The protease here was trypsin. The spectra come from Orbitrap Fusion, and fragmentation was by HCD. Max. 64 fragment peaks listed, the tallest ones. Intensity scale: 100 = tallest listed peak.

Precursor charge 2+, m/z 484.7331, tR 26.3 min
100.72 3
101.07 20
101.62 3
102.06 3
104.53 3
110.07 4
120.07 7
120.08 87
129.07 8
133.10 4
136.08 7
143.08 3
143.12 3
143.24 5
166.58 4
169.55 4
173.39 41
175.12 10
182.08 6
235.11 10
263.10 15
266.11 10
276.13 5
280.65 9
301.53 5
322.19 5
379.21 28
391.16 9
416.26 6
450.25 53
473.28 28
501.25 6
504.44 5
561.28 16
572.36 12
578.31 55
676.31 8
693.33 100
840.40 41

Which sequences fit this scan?
GAFDQAGFR (firm)

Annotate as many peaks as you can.
y6 693.33 | immonium F 120.08 | y5 578.31 | y4 450.25 | y7 840.40 | y3 379.21 | a2 101.07 | y5-NH3 561.28 | internal FD 263.10 | y1 175.12 | internal FD-CO 235.11 | b4 391.16 | y6-NH3 676.31 | b2 129.07 | b3 276.13 | y2 322.19

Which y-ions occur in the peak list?
y1, y2, y3, y4, y5, y6 and y7.

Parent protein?
RNA polymerase-associated protein RapA (rapA, A0A0D8FVN3), residues 1198 to 1206.